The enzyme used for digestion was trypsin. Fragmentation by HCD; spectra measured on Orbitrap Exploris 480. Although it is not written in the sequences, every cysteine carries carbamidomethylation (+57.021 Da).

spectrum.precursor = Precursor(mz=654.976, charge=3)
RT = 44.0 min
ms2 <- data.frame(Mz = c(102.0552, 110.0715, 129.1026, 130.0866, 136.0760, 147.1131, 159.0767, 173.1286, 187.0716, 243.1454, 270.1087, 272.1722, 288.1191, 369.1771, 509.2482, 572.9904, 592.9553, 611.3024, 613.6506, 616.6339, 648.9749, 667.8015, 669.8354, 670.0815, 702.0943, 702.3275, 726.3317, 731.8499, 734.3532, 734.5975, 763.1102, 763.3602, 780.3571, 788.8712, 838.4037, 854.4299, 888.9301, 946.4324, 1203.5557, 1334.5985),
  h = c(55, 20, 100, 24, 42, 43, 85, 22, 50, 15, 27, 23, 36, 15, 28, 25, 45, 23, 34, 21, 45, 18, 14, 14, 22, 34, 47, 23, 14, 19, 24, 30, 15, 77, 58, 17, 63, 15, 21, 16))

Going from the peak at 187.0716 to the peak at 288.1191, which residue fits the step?
With a residue mass of 101.0477, threonine (T) matches the gap of 101.0475.

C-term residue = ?
It is lysine (K).

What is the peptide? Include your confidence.
DATVNKMGEYKDYTAEK (prob. 99%)

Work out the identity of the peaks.
y1-H2O at 129.1026; a2 at 159.0767; y13^2+ at 788.8712; y15^2+ at 888.9301; y14^2+ at 838.4037; Imm-E at 102.0552; b2 at 187.0716; y6 at 726.3317; y15^3+ at 592.9553; precursor-H2O^3+ at 648.9749; y1 at 147.1131; Imm-Y at 136.0760; b3 at 288.1191; y8^2+ at 509.2482; b3-H2O at 270.1087; y1-NH3 at 130.0866; y5 at 611.3024; y12^2+ at 731.8499; y10 at 1203.5557; y16^3+ at 616.6339; y11^2+ at 667.8015; y7 at 854.4299; y11 at 1334.5985; b9 at 946.4324; b4-H2O at 369.1771; y13-NH3^2+ at 780.3571; internal-NK at 243.1454